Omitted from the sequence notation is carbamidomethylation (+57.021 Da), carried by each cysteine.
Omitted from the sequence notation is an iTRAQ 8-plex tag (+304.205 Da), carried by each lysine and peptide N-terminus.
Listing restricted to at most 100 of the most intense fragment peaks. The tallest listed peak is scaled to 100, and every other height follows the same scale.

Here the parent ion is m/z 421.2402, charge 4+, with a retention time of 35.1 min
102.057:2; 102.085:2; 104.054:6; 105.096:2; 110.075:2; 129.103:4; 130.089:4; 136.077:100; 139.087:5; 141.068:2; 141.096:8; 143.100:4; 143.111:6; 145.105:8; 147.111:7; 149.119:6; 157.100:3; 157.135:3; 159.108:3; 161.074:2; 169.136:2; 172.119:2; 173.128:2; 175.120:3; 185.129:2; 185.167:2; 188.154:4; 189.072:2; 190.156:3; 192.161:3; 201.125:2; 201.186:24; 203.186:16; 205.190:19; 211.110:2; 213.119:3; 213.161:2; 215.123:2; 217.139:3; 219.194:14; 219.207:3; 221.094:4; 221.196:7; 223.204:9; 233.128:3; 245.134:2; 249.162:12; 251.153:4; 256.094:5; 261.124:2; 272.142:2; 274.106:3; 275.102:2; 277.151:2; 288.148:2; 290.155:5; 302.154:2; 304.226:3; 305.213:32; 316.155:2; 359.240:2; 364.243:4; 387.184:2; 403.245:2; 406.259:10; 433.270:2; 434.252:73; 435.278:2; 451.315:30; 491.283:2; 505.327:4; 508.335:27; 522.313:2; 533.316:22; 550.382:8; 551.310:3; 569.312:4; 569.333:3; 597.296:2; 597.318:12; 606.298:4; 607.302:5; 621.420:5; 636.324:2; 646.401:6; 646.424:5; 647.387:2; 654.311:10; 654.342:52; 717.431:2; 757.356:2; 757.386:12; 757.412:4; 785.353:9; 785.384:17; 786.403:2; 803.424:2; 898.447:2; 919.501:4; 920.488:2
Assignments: 451.315 y1; 508.335 y2; 621.420 y3; 434.252 b1; 597.318 b2; 654.342 b3; 785.384 b4; 898.447 b5; 636.324 b3-18; 406.259 a1; 569.333 a2; 757.386 a4; 277.151 int. IY; 104.054 imm M; 136.077 imm Y; 305.213 intact tag
Interpretation: EYGMIYLGK
Confidence: confident, 99%
Molecular formula: C64[13C]14H124N16[15N]2O20S; Cleavages seen: 8 of 8; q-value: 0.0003; Protein: Staphylococcal nuclease domain-containing protein (SND1, A0ABI7WSD9); Location: 108-116; Order not fixed by the main ion series: none

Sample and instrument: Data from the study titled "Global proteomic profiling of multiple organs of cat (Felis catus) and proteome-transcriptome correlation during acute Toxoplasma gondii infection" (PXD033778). Sample species: Felis catus. Recorded for this sample: time: 7 days post-infection. Enzyme: trypsin. The instrument was TripleTOF 5600.